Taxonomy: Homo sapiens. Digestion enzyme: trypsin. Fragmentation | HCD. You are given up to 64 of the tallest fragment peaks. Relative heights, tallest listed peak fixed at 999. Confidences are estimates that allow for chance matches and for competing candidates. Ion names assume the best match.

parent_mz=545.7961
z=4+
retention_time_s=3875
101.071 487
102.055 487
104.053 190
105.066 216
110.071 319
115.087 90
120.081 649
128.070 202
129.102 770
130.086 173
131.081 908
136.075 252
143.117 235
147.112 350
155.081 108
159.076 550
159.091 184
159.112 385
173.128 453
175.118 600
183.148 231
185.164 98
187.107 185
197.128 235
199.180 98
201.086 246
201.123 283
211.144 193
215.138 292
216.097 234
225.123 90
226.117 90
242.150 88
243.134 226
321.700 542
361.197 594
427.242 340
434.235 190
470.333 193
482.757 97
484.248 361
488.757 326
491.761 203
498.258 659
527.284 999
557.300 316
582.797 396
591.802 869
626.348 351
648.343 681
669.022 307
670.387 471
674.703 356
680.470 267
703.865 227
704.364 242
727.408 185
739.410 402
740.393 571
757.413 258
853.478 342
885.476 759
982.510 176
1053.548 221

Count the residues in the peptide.
Its length is 18 residues.

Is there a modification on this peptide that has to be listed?
Nope.

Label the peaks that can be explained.
175.118 is y1 +R, 361.197 is y2 +W, 498.258 is y3 +H, 626.348 is y4 +K, 740.393 is y5 +N, 853.478 is y6 +L, 427.242 is y6++, 982.510 is y7 +E, 491.761 is y7++, 1053.548 is y8 +A, 527.284 is y8++, 591.802 is y9++ +E, 648.343 is y10++ +I, 674.703 is y16+++, 159.076 is b2 +SA, 557.300 is b5 +LRE, 670.387 is b6 +L, 757.413 is b7 +S, 885.476 is b8 +Q, 482.757 is y7-H2O++, 582.797 is y9-H2O++, 703.865 is y11-NH3++, 739.410 is b7-H2O, 434.235 is b8-H2O++, 131.081 is a2, 173.128 is int. LS-CO, 201.086 is int. EA, 201.123 is int. LS, 215.138 is int. EL-CO, 216.097 is int. SQ, 225.123 is int. EL-H2O, 242.150 is int. QI, 243.134 is int. EL, 101.071 is Imm-Q, 102.055 is Imm-E, 110.071 is Imm-H, 159.091 is Imm-W, 704.364 is y11-NH3++ isotope

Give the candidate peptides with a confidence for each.
SALRELSQIEAELNKHWR 99%

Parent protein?
Nucleoporin NUP188 (NUP188, Q5SRE5), residues 24 to 41.